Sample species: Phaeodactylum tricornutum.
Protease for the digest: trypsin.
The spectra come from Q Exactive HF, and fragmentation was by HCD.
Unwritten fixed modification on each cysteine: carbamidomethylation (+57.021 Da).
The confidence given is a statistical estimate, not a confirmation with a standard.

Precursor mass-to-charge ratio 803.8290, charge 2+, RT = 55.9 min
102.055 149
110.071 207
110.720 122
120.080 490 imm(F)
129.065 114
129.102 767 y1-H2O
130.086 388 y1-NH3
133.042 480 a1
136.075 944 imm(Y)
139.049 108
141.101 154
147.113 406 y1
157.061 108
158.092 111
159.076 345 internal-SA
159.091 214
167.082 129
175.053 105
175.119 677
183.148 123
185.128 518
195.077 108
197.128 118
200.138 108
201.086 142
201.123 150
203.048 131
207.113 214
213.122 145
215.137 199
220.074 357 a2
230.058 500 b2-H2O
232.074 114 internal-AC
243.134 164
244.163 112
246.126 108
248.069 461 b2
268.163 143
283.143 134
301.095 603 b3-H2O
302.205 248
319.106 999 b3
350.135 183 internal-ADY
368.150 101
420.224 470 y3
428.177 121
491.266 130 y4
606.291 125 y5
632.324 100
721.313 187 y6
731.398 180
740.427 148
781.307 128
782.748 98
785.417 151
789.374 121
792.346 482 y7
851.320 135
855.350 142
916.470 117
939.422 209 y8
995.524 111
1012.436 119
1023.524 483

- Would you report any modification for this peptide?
  No, none to report.

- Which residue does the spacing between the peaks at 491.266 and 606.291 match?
  It works out to 115.025, which fits aspartate (D) (residue mass 115.027).

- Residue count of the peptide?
  14 residues.

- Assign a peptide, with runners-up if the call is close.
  {"CSAADYFADDACIK": 0.99}

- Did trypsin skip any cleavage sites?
  No site was missed.

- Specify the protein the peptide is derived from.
  PA domain-containing protein (PHATRDRAFT_48084, B7G5X7), residues 329 to 342.

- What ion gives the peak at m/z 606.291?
  At m/z 606.291 the ion is y5, which denotes the last 5 residues (DACIK), charge 1+.

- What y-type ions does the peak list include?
  y1, y3, y4, y5, y6, y7 and y8.